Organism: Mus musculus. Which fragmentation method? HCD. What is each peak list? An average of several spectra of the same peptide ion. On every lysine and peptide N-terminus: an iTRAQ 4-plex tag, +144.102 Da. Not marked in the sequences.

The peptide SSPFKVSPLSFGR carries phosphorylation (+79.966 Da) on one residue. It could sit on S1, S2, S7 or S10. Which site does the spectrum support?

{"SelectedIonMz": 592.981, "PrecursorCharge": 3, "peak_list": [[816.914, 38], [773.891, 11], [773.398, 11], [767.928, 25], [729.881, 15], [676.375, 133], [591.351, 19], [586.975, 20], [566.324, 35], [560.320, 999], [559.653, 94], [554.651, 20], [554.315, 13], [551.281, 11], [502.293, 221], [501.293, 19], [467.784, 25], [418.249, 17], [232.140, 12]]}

When tested against b7++ at 551.281 and y6 at 676.375, the placement at S7 holds and the placement at S10 does not. A fit to b5++ at 418.249, b6++ at 467.784 and y11++ at 729.881 is obtained with S7 and not with S2. S7 fits b5++ at 418.249, b6++ at 467.784 and y11++ at 729.881; the alternative, S1, fails to. The modification is placed on S7, which gives SSPFKVS[+79.9663]PLSFGR.

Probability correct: 0.99
Assignments: b1 232.14; b5++ 418.25; b6++ 467.78; b7-H3PO4++ 502.29; b7++ 551.28; prec-H3PO4+++ 560.32; prec-H2O+++ 586.98; y6 676.38; y11++ 729.88; b11++ 773.40; b11++ iso1 773.89